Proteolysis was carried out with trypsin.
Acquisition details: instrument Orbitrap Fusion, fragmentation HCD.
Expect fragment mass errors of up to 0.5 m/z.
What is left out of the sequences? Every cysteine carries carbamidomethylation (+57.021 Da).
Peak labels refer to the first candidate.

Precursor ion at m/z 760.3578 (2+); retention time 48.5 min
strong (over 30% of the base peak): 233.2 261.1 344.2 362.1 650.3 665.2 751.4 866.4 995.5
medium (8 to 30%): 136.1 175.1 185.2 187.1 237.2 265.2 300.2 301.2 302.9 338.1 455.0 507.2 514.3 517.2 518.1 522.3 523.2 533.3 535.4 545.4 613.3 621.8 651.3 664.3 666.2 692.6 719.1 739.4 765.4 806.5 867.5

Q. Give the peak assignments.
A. 175.1 -> y1+ +R; 338.1 -> y2+ +Y; 522.3 -> y4+ +AI; 650.3 -> y6+ +GA; 765.4 -> y7+ +D; 866.4 -> y8+ +T; 995.5 -> y9+ +E; 261.1 -> b2+ +PY; 362.1 -> b3+ +T; 344.2 -> b3-H2O+; 507.2 -> b4-H2O+; 233.2 -> a2+; 751.4 -> precursor-H2O++; 136.1 -> immonium Y; 651.3 -> y6+ 13C; 867.5 -> y8+ 13C

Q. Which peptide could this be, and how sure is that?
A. PYTYETDGAAIYR
Probability: 0.99

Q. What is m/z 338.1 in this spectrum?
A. Assignment for m/z 338.1: y2+, i.e. the last 2 residues (YR), charge 1+.

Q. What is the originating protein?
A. Precorrin-8X methylmutase (N4G62_15635, A0ABU5LUN7, Sphingomonas sanguinis), residues 2 to 14; the same sequence is also encoded elsewhere (other genes: 1).